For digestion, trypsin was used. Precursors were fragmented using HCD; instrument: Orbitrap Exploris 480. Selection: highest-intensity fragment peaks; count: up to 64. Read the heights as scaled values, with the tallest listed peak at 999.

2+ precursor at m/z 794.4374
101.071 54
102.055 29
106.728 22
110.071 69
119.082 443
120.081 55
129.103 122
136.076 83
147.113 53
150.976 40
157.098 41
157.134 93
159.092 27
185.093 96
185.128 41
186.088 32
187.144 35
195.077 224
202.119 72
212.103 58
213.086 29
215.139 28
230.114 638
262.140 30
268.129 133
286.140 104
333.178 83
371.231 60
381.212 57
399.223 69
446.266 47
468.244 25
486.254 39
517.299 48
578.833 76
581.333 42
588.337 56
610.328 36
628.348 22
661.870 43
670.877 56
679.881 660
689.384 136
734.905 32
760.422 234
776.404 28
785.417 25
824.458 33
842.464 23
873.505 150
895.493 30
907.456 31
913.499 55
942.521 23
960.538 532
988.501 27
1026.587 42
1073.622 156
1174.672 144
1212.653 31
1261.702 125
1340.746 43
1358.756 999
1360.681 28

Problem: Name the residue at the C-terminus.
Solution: K (lysine).

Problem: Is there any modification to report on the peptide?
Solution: No reportable modification.

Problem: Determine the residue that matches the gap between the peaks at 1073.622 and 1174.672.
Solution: The distance between the peaks is 101.050, which fits the residue mass of threonine (T), 101.048.

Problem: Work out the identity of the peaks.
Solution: imm. Q 101.071, y1-H2O 129.103, y1 147.113, internal PS-CO 157.098, internal LA-CO 157.134, internal PS 185.093, internal LA 185.128, internal TI-CO 187.144, a2 202.119, b2-H2O 212.103, b2-NH3 213.086, internal TI 215.139, b2 230.114, y2 262.140, internal PST-H2O 268.129, internal PST 286.140, y3 333.178, internal PSTI 399.223, y4 446.266, internal PSTIS 486.254, y5 517.299, y12-H2O++ 578.833, y6 588.337, y14-H2O++ 670.877, y14++ 679.881, y7 689.384, y15-H2O++ 734.905, y8 760.422, y9 873.505, y10-H2O 942.521, y10 960.538, y11 1073.622, y12 1174.672, y13 1261.702, y14-H2O 1340.746, y14 1358.756

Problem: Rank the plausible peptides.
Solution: TQPSTISLATAAIADK
ID confidence: firm

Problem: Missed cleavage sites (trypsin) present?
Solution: No missed sites.